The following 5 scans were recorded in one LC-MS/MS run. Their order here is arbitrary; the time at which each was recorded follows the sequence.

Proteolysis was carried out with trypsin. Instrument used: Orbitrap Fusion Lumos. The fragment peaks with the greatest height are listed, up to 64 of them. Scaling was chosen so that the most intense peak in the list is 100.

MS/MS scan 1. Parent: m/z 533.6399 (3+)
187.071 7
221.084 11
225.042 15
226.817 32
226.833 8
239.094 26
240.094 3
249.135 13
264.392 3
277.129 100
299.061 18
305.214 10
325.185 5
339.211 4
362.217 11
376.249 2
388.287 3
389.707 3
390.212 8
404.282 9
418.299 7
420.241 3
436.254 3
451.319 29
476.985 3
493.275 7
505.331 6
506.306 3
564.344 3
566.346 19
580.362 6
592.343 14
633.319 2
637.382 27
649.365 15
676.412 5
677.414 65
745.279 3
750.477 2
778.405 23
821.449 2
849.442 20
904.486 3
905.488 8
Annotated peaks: 451.319 -> y1 +K[TMTpro], 566.346 -> y2 +D, 637.382 -> y3 +A, 436.254 -> b1 +[TMTpro]-M, 493.275 -> b2 +G, 592.343 -> b3 +V, 649.365 -> b4 +G, 778.405 -> b5 +E, 849.442 -> b6 +A, 564.344 -> a3, 821.449 -> a6, 305.214 -> intact tag
Peptide call: [TMTpro]-MGVGEAIADK[TMTpro]
Est. probability: 99%
Also possible: none
Retention time: 62.5 min

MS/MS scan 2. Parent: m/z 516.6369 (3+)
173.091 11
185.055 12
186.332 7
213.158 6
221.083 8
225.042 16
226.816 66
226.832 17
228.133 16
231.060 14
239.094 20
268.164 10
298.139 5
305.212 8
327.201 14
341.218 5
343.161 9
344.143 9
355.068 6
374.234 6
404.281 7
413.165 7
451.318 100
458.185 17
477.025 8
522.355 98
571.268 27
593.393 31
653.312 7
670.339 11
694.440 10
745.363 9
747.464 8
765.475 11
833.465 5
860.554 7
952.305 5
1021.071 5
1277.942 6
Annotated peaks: 451.318 -> y1 +K[TMTpro], 522.355 -> y2 +A, 593.393 -> y3 +A, 694.440 -> y4 +T, 765.475 -> y5 +A, 231.060 -> b2 +DD, 344.143 -> b3 +L, 458.185 -> b4 +N, 571.268 -> b5 +L, 670.339 -> b6 +V, 747.464 -> y5-H2O, 374.234 -> y5-H2O++, 860.554 -> y6-H2O, 653.312 -> b6-NH3, 173.091 -> int(AT), 213.158 -> int(LV), 228.133 -> int(LN), 327.201 -> int(NLV), 341.218 -> int(LNL), 343.161 -> int(DLN), 305.212 -> intact tag
Peptide call: DDLNLVLATAAK[TMTpro]
Est. probability: 99%
Also possible: none
Retention time: 76.0 min

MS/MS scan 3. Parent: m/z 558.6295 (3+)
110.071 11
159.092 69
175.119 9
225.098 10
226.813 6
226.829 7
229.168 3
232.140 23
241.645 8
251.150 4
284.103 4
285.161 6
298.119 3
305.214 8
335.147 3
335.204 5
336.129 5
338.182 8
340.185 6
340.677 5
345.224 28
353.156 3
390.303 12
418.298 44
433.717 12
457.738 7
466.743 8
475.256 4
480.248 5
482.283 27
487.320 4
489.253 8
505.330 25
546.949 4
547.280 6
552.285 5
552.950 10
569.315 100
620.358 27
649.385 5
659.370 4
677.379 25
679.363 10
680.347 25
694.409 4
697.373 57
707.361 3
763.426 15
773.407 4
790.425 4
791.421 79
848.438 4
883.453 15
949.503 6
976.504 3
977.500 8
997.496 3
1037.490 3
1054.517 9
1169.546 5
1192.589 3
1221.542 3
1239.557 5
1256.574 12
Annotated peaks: 175.119 -> y1 +R, 232.140 -> y2 +G, 345.224 -> y3 +I, 482.283 -> y4 +H, 241.645 -> y4++, 569.315 -> y5 +S, 285.161 -> y5++, 697.373 -> y6 +Q, 883.453 -> y7 +W, 997.496 -> y8 +N, 1054.517 -> y9 +G, 1169.546 -> y10 +N[Deamidated], 1256.574 -> y11 +S, 418.298 -> b1 +[TMTpro]-I, 505.330 -> b2 +S, 620.358 -> b3 +N[Deamidated], 677.379 -> b4 +G, 791.421 -> b5 +N, 977.500 -> b6 +W, 1192.589 -> b8 +QS, 552.285 -> y5-NH3, 679.363 -> y6-H2O, 680.347 -> y6-NH3, 340.185 -> y6-H2O++, 340.677 -> y6-NH3++, 433.717 -> y7-NH3++, 1037.490 -> y9-NH3, 1239.557 -> y11-NH3, 487.320 -> b2-H2O, 659.370 -> b4-H2O, 773.407 -> b5-H2O, 390.303 -> a1, 649.385 -> a4, 763.426 -> a5, 949.503 -> a6, 552.950 -> prec-NH3+++, 225.098 -> int(SH), 251.150 -> int(HI), 335.147 -> int(QSH-H2O), 338.182 -> int(SHI), 353.156 -> int(QSH), 110.071 -> Imm-H, 159.092 -> Imm-W, 305.214 -> intact tag
Peptide call: [TMTpro]-ISN[Deamidated]GNWQSHIGR
Est. probability: 99%
Also possible: none
Retention time: 53.0 min

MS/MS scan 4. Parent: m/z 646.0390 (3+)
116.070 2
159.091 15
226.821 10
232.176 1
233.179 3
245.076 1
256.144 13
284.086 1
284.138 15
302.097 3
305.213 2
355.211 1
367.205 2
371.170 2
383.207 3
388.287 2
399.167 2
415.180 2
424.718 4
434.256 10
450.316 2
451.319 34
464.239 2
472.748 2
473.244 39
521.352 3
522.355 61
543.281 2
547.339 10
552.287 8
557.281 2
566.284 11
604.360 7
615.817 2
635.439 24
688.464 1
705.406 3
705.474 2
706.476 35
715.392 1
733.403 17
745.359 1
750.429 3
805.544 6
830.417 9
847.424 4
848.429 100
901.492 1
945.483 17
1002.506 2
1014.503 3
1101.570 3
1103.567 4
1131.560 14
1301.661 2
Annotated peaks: 451.319 -> y1 +K[TMTpro], 522.355 -> y2 +A, 635.439 -> y3 +I, 706.476 -> y4 +A, 805.544 -> y5 +V, 434.256 -> b1 +[TMTpro]-Q[Deamidated], 547.339 -> b2 +L, 604.360 -> b3 +G, 733.403 -> b4 +E, 848.429 -> b5 +D, 945.483 -> b6 +P, 1131.560 -> b7 +W, 1301.661 -> b9 +VA, 688.464 -> y4-H2O, 715.392 -> b4-H2O, 830.417 -> b5-H2O, 705.406 -> a4, 1103.567 -> a7, 245.076 -> int(ED), 256.144 -> int(PW-CO), 284.086 -> int(GED-H2O), 284.138 -> int(PW), 302.097 -> int(GED), 383.207 -> int(PWV), 399.167 -> int(DPW), 415.180 -> int(LGED), 159.091 -> Imm-W, 305.213 -> intact tag
Peptide call: [TMTpro]-Q[Deamidated]LGEDPWVAIAK[TMTpro]
Est. probability: 99%
Also possible: none
Retention time: 83.1 min

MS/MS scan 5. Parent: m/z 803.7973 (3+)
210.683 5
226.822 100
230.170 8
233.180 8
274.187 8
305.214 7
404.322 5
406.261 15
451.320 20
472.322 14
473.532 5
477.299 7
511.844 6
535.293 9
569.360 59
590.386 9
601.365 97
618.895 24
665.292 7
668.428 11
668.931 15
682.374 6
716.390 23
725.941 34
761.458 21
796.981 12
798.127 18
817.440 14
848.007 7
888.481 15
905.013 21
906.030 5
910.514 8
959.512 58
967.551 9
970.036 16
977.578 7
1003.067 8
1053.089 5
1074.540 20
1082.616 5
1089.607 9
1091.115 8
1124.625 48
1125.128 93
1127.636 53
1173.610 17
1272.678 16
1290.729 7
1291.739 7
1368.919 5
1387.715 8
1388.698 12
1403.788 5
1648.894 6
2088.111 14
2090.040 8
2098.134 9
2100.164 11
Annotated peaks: 274.187 -> y2 +VR, 472.322 -> y4 +VV, 601.365 -> y5 +E, 716.390 -> y6 +N[Deamidated], 817.440 -> y7 +T, 888.481 -> y8 +A, 959.512 -> y9 +A, 1074.540 -> y10 +D, 1173.610 -> y11 +V, 1272.678 -> y12 +V, 1387.715 -> y13 +D, 910.514 -> y14++ +K[TMTpro], 406.261 -> b1 +[TMTpro]-T, 477.299 -> b2 +A, 590.386 -> b3 +L, 511.844 -> b4++ +K[TMTpro], 569.360 -> b5++ +D, 618.895 -> b6++ +V, 668.428 -> b7++ +V, 725.941 -> b8++ +D, 761.458 -> b9++ +A, 796.981 -> b10++ +A, 905.013 -> b12++ +TN[Deamidated], 798.127 -> prec-NH3+++, 305.214 -> intact tag, 668.931 -> b7++ iso1
Peptide call: [TMTpro]-TALK[TMTpro]DVVDAATN[Deamidated]EVVVR
Est. probability: 99%
Also possible: none
Retention time: 74.3 min